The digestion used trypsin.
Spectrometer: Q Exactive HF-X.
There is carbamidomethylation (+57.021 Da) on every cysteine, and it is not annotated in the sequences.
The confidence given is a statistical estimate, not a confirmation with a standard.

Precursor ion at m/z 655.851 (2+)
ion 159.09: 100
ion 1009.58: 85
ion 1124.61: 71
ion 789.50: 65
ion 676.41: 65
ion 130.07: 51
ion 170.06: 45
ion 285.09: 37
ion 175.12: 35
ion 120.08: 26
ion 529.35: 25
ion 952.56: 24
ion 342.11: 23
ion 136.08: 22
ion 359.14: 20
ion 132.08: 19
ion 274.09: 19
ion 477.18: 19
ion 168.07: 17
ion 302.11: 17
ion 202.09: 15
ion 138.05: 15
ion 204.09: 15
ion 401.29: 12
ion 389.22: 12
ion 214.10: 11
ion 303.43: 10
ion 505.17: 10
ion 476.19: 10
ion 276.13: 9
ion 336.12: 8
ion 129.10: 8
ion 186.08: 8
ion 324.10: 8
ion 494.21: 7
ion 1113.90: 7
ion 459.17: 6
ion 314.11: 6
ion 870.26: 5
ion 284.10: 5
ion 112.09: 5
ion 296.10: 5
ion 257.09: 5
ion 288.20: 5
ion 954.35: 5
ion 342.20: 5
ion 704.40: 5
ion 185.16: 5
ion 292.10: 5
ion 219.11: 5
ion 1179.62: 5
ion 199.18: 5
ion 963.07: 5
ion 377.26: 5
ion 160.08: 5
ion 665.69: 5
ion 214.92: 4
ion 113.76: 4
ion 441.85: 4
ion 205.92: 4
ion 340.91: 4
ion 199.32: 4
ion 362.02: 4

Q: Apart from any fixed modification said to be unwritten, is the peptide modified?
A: No.

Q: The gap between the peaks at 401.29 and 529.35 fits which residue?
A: Delta = 128.06; match: glutamine (Q) (residue mass 128.06).

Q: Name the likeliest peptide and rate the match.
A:
  WDGYLFQLLR	99%

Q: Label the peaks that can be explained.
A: y1 = 175.12, y2 = 288.20, y3 = 401.29, y4 = 529.35, y5 = 676.41, y6 = 789.50, y7 = 952.56, y8 = 1009.58, y9 = 1124.61, b2 = 302.11, b3 = 359.14, b2-18 = 284.10, internal-FQ = 276.13, internal-DGY = 336.12, internal-LFQ = 389.22, Imm-R-17 = 112.09, Imm-F = 120.08, Imm-Y = 136.08, Imm-W = 159.09

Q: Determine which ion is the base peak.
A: m/z 159.09, ion Imm-W, the immonium ion of tryptophan.